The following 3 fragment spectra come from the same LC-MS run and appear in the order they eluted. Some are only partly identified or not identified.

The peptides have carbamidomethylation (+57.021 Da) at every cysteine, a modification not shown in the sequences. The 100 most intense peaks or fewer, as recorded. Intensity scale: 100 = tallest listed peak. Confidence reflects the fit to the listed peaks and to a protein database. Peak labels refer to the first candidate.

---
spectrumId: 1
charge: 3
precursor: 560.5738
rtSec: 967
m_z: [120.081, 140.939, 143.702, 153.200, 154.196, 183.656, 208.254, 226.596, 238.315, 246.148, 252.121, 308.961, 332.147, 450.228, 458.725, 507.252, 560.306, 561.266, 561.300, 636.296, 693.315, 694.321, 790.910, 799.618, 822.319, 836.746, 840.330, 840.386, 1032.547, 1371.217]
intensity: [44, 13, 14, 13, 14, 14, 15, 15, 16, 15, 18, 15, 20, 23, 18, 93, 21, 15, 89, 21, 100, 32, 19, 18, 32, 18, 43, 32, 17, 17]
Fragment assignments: -
Putative IDs: unassigned

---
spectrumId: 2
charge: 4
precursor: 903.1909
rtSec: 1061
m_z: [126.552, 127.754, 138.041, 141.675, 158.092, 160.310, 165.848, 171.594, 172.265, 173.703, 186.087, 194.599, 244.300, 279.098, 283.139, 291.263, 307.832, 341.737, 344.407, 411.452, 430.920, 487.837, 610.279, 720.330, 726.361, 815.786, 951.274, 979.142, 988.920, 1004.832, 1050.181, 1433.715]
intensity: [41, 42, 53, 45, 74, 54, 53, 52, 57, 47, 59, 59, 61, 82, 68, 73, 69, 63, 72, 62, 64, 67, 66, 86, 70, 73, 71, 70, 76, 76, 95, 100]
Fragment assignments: [(610.28, "y5"), (186.09, "b2 +NA"), (283.14, "b3 +P"), (279.10, "y2-NH3"), (158.09, "a2")]
Putative IDs:
1. NAPPPTKPVETQTQSTVPDKNDRATGDGPSQVNY (low, 60%)

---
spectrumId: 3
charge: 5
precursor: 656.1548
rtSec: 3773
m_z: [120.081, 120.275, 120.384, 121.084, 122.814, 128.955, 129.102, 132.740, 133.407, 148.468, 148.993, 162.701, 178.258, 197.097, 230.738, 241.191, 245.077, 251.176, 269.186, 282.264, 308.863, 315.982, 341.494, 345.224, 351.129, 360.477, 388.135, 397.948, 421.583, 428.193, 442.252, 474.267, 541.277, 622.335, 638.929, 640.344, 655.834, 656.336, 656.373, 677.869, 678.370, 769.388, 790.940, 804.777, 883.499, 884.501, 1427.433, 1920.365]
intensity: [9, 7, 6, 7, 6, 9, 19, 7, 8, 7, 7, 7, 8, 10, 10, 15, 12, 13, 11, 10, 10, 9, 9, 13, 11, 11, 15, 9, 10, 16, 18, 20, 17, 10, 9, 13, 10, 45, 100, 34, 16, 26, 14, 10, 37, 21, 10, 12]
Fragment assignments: -
Putative IDs: unidentified

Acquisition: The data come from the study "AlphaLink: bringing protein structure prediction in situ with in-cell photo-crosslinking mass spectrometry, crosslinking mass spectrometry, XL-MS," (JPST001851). The sample under study is from Escherichia coli. Photo-leucine labelled E. coli UV-crosslinked in cells; membrane enrichment, SDS-PAGE in-gel trypsin digestion, SCX then SEC fractionation; C18 nanoLC on Orbitrap Fusion Lumos, DDA, decision-tree HCD, Orbitrap MS2. The sample: run type: fraction series; strain: K12; material: cells; treatment: photo-leucine labelling and in-cell UV crosslinking; dose: 0.75 mM photo-leucine; time: 22 h growth; medium: M9 minimal medium with 0.2% glucose; extract: membrane fraction, crosslinked peptides enriched by SCX and SEC; fraction: SCX18_SEC6. Protease used: trypsin. MS instrument: Orbitrap Fusion Lumos.